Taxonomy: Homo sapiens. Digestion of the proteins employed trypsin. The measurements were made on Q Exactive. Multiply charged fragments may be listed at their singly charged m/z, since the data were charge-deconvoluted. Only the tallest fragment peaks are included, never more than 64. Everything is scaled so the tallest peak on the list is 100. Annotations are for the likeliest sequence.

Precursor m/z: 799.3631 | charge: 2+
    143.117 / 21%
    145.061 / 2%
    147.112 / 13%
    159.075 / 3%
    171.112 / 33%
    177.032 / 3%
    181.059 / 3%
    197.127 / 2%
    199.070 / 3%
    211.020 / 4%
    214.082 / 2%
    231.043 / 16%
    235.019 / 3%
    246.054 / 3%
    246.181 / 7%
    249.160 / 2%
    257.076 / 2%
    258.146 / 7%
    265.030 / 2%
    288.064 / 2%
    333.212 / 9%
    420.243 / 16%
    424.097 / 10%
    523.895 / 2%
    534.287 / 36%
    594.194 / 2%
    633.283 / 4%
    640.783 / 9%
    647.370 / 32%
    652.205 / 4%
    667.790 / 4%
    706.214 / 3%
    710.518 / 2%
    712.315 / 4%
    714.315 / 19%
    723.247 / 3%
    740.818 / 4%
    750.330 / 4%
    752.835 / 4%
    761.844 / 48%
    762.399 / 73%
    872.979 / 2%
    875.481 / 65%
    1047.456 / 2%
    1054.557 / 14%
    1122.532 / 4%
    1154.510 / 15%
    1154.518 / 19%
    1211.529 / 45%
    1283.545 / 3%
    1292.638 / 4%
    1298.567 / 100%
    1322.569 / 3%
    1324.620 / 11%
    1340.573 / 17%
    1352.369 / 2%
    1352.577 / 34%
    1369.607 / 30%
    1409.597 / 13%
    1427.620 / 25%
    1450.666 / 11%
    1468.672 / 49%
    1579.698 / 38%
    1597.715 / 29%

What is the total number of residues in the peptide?
13 residues in total.

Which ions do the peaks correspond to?
762.40: y7, 875.48: y8, 534.29: y5, 171.11: b2, 647.37: y6, 1597.72: p, 1427.62: y11, 143.12: a2, 714.32: y11(2+), 1340.57: y10, 420.24: y4, 147.11: y1, 1409.60: y11-H2O, 333.21: y3, 258.15: b3, 246.18: y2, 740.82: y12-H2O(2+), 633.28: y9-H2O(2+), 1283.55: y9, 1322.57: y10-H2O, 159.08: internal AS, 723.25: b5, 145.06: internal SG

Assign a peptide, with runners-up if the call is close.
VASGC[Glutathione]LDINSSVK (very likely)